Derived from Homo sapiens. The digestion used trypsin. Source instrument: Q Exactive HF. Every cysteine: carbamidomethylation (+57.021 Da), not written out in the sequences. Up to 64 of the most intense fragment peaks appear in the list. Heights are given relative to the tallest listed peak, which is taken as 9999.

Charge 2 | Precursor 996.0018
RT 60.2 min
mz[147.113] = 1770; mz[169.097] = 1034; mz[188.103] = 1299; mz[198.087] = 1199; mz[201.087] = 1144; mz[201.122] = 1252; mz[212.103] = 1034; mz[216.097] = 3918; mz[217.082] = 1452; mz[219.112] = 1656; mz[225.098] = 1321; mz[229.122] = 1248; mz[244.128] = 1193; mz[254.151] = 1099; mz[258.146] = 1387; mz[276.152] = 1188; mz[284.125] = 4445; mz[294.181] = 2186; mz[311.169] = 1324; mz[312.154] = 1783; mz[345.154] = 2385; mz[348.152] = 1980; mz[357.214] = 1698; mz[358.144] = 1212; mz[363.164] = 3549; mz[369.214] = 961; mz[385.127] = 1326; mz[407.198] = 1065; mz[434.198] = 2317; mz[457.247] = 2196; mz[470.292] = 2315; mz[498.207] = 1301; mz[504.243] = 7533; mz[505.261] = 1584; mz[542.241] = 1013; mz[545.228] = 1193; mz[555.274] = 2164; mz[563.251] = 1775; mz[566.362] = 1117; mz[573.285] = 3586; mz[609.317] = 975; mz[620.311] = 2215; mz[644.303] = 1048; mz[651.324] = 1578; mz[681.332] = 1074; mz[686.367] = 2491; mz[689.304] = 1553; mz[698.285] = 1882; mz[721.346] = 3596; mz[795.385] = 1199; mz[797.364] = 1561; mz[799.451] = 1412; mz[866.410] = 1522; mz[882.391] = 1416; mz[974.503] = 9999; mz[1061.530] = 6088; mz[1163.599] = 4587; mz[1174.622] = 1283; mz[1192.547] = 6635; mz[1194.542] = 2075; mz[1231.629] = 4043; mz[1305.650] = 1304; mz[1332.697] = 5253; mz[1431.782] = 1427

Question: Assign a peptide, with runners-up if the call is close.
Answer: DTIKDLLPNVCAFPMEK [99%]

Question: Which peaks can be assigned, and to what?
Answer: 147.113 is y(1), 217.082 is b(2), 258.146 is y(2)-H2O, 276.152 is y(2), 311.169 is PNV internal, 312.154 is b(3)-H2O, 357.214 is IKD internal, 358.144 is PME internal, 407.198 is y(3), 504.243 is y(4), 542.241 is PNVCA internal, 555.274 is b(5)-H2O, 573.285 is b(5), 644.303 is y(11)-H2O 2+, 651.324 is y(5), 686.367 is b(6), 689.304 is PNVCAF internal, 799.451 is b(7), 882.391 is y(7), 1192.547 is y(10), 1305.650 is y(11)